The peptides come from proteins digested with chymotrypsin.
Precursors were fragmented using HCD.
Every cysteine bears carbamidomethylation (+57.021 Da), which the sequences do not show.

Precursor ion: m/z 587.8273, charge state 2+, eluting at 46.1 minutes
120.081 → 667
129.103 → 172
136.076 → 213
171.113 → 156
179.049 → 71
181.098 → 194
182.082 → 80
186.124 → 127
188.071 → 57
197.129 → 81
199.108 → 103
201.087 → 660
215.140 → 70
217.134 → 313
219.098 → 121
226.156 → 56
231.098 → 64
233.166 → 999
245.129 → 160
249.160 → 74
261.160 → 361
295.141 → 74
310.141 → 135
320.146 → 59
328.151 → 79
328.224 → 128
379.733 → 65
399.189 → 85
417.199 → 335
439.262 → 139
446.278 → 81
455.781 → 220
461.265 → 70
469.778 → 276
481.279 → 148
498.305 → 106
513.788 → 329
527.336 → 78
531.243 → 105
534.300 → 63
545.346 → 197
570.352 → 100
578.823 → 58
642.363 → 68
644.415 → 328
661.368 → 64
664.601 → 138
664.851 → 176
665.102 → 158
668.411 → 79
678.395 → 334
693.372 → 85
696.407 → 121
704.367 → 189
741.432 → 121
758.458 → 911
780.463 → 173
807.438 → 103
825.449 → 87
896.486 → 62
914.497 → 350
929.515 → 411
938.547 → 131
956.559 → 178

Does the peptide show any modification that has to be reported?
No, there is none to report.

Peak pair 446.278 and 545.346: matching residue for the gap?
The two peaks differ by 99.068; this matches valine (V), residue mass 99.068.

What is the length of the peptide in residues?
A total of 11 residues.

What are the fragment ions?
m/z 120.08: F immonium
m/z 171.11: int. LG
m/z 181.10: int. PT-H2O
m/z 186.12: int. GK
m/z 199.11: int. PT
m/z 201.09: y2-H2O
m/z 219.10: y2
m/z 231.10: int. TE
m/z 233.17: a2
m/z 261.16: b2
m/z 310.14: int. PTE-H2O
m/z 320.15: y3
m/z 328.15: int. PTE
m/z 379.73: b7++
m/z 399.19: y4-H2O
m/z 417.20: y4
m/z 446.28: b4
m/z 469.78: b9-H2O++
m/z 527.34: b5-H2O
m/z 531.24: y5
m/z 534.30: b10-H2O++
m/z 545.35: b5
m/z 578.82: p-H2O++
m/z 644.42: b6
m/z 741.43: b7-NH3
m/z 758.46: b7
m/z 896.49: y9-H2O
m/z 914.50: y9
m/z 938.55: b9-H2O
m/z 956.56: b9

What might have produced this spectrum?
FLGKVVNPTEA - 99%

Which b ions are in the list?
b2, b4, b5, b6, b7 and b9.

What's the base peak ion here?
m/z 233.166 is due to a2, that is, the first 2 residues (FL), charge 1+, minus CO.